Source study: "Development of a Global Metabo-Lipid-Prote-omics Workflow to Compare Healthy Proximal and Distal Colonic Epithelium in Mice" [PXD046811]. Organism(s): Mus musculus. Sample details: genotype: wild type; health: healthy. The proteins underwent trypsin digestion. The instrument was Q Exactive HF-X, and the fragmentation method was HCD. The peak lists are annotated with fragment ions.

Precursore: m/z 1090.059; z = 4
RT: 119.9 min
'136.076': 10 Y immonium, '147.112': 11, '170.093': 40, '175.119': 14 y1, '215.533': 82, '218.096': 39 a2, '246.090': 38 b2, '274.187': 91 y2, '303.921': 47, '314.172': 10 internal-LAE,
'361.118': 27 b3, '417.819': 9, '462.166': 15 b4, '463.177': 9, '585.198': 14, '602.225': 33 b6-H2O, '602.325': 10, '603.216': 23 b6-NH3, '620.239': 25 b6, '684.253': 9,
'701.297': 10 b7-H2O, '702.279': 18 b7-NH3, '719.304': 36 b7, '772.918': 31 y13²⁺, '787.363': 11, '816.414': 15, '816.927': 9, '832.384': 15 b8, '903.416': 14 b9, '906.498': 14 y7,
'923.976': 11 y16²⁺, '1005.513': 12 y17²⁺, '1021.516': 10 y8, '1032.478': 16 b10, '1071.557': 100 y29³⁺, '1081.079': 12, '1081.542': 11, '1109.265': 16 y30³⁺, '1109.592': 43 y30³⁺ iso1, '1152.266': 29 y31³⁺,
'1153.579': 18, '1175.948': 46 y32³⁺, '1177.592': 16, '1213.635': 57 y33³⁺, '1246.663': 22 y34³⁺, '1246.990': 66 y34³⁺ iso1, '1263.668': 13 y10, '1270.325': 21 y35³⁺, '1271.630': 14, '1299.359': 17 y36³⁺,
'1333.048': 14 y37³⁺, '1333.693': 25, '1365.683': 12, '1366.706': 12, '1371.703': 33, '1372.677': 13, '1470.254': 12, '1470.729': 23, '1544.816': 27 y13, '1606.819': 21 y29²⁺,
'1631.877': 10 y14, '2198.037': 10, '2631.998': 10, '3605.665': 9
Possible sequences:
1) NMDTSAVLAEIPAGPGREPVQTLYSQSPALELDKFLEDVR (90%)
Modifications: none
Chemical formula: C191H306N50O64S
Monoisotopic mass: 4356.1948 Da
Bonds covered: 19 of 39
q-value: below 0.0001
Source protein: Nuclear receptor-binding protein (Nrbp1, Q99J45)
Location: 359-398
Precursor neutral mass: 4356.207 Da